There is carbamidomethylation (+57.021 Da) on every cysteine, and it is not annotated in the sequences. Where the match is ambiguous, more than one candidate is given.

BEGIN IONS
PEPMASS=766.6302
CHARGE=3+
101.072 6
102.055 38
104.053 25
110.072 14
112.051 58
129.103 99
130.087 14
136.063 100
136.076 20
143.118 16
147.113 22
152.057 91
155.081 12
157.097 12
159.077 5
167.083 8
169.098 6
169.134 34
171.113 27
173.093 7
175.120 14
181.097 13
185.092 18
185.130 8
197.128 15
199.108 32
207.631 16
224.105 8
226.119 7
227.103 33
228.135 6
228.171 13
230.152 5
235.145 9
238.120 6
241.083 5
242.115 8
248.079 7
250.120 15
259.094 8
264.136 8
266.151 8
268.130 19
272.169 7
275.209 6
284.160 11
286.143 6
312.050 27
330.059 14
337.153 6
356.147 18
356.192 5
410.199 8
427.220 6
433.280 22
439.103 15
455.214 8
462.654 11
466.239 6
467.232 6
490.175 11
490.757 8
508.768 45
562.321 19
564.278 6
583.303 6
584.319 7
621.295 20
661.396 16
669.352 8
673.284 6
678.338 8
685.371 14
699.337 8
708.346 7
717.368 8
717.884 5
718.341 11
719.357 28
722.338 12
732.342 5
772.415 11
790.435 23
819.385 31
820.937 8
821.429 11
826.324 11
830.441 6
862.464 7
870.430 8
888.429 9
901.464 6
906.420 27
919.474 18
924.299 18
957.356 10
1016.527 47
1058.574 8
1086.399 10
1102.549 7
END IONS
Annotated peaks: 102.06: imm E, 104.05: imm M, 129.10: y1-H2O, 130.09: y1-NH3, 147.11: y1, 228.17: b2, 268.13: internal-VEG-H2O, 275.21: y2, 286.14: internal-VEG, 356.15: internal-EPE, 433.28: y4, 455.21: internal-PEEV, 462.65: b8-H3PO4(2+), 508.77: y9(2+), 562.32: y5, 564.28: y10-H2O(2+), 661.40: y6, 772.42: y7-H2O, 790.44: y7, 901.46: y8-H2O, 919.47: y8, 924.30: b8-H3PO4, 1016.53: y9
Plausible peptides:
- VKS(ph)DDDS(ph)DMEPEEVEGTKK [high]
Modified residues: phosphorylation on S3 and phosphorylation on S7; Precursor mass error: -0.3 ppm; Explained intensity: 32%; From protein: SWIB/MDM2 domain-containing protein (NCU02204, Q7S468); Location: 161-179; Species: Neurospora crassa; Neutral mass: 2296.869 Da; Order not shown by the fragments: V1-K2, S3-E10, G16-T17

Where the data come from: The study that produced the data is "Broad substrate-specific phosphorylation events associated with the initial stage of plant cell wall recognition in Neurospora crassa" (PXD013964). Sample from Neurospora crassa. Conditions of this sample: strain: FGSC 2489; genotype: wild type; medium: Vogel's salts, pre-grown on 2% sucrose; treatment: D-xylose; dose: 2 mM; time: 2 minute; extract: IMAC phosphopeptide enrichment. The enzyme used for digestion was trypsin. The spectra were recorded on Q Exactive.